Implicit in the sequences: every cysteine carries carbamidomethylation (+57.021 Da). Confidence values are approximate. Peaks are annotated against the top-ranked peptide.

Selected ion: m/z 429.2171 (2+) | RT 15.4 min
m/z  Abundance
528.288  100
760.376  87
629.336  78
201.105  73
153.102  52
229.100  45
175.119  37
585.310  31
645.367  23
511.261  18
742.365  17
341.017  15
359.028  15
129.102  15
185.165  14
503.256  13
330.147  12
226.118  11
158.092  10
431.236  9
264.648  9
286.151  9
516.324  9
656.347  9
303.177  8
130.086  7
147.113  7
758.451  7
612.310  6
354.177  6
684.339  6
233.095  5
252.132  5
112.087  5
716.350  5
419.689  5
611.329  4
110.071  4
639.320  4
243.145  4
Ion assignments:
m/z 175.12: y1 +R
m/z 303.18: y2 +Q
m/z 431.24: y3 +Q
m/z 528.29: y4 +P
m/z 264.65: y4 2+
m/z 629.34: y5 +T
m/z 760.38: y6 +M
m/z 229.10: b2 +PM
m/z 330.15: b3 +T
m/z 158.09: y1-NH3
m/z 286.15: y2-NH3
m/z 511.26: y4-NH3
m/z 611.33: y5-H2O
m/z 612.31: y5-NH3
m/z 742.37: y6-H2O
m/z 201.11: a2
m/z 226.12: int(PQ)
m/z 233.10: int(MT)
m/z 354.18: int(PQQ)
m/z 112.09: immonium R-NH3
Top candidate: PMTPQQR
Assignment confidence: confident, 99%
Other contenders: none
Modified residues: none
Monoisotopic mass: 856.4225 Da
Precursor error: -3.3 ppm
Share of listed intensity explained: 69%
Bonds covered: 6 of 6
Source protein: Adipocyte enhancer-binding protein 1 (AEBP1, Q8IUX7)
Residues: 1010-1016
Measured neutral mass: 856.420 Da
Residues whose order the peaks leave open: none

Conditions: The material is from Homo sapiens. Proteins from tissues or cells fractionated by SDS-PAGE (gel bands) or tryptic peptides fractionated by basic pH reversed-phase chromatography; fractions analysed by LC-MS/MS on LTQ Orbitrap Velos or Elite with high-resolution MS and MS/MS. Digestion: trypsin. For these spectra the fragmentation method was HCD.